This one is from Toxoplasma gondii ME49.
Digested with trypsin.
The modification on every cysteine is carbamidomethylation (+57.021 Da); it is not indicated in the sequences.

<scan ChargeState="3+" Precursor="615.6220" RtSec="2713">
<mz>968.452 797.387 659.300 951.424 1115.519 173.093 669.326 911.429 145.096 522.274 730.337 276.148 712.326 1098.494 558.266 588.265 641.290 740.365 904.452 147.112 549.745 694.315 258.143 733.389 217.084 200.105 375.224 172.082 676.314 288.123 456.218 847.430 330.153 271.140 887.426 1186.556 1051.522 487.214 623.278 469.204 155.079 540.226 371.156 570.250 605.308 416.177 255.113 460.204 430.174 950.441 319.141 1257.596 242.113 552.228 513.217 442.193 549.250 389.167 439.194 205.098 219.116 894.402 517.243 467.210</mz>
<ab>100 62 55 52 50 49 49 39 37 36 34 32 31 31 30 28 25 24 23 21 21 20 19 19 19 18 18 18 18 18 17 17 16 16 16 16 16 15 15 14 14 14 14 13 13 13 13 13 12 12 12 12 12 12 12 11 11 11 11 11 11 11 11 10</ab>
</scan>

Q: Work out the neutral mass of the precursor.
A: The m/z less the proton mass (1.00728), all multiplied by 3, is 1843.844 Da.

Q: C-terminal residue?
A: Residue: lysine (K).

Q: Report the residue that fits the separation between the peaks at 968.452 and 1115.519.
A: The match is phenylalanine (F): gap 147.067, residue mass 147.068.

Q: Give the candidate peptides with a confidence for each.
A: ATSEAQAAFGNGAM[Oxidation]FVEK (0.99)

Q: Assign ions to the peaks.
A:
m/z 145.096: a2
m/z 147.112: y1
m/z 173.093: b2
m/z 200.105: internal-AQ
m/z 205.098: internal-FG
m/z 217.084: internal-SE
m/z 242.113: b3-H2O
m/z 258.143: y2-H2O
m/z 271.140: internal-AQA
m/z 319.141: internal-FGN
m/z 371.156: b4-H2O
m/z 375.224: y3
m/z 389.167: b4
m/z 416.177: internal-SEAQ
m/z 442.193: b5-H2O
m/z 456.218: y8²⁺
m/z 460.204: b5
m/z 549.745: y10-NH3²⁺
m/z 558.266: y10²⁺
m/z 570.250: b6-H2O
m/z 588.265: b6
m/z 641.290: b7-H2O
m/z 659.300: b7
m/z 669.326: y5
m/z 712.326: b8-H2O
m/z 730.337: b8
m/z 733.389: y7-CH4SO
m/z 740.365: y6
m/z 797.387: y7
m/z 847.430: y8-CH4SO
m/z 894.402: y8-NH3
m/z 904.452: y9-CH4SO
m/z 911.429: y8
m/z 950.441: y9-H2O
m/z 951.424: y9-NH3
m/z 968.452: y9
m/z 1051.522: y10-CH4SO
m/z 1098.494: y10-NH3
m/z 1115.519: y10
m/z 1186.556: y11
m/z 1257.596: y12

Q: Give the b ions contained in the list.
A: b2, b4, b5, b6, b7 and b8.

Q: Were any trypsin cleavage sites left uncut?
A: The peptide contains none.

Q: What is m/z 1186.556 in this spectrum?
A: The peak at m/z 1186.556 belongs to y11, i.e. the last 11 residues (AFGNGAMFVEK), charge 1+.